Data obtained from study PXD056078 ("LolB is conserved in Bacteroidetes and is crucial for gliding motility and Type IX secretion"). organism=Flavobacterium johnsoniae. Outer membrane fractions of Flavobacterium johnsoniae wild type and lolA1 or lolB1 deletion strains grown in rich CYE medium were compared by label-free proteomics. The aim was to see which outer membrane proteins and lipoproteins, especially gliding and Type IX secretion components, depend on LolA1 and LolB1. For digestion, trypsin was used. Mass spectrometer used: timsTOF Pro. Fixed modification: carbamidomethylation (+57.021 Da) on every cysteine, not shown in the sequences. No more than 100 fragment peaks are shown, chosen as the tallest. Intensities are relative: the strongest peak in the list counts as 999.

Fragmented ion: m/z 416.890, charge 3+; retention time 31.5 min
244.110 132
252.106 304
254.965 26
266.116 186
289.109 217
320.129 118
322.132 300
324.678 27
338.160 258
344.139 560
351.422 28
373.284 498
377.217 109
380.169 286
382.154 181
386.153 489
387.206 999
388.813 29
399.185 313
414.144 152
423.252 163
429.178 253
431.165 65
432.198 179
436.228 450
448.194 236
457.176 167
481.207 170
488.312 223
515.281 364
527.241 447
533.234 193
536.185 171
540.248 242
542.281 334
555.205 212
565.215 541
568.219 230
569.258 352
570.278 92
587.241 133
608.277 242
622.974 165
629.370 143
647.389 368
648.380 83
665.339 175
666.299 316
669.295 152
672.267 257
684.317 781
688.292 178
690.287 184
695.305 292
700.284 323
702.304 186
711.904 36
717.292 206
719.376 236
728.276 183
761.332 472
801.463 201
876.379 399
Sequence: WFNHQYLIK (50%)
Marked peaks: y3 (373.28); b3-NH3 (431.17); b3 (448.19); b4-NH3 (568.22); y5-NH3 (647.39); b5-H2O (695.31); y6 (801.46); b6 (876.38)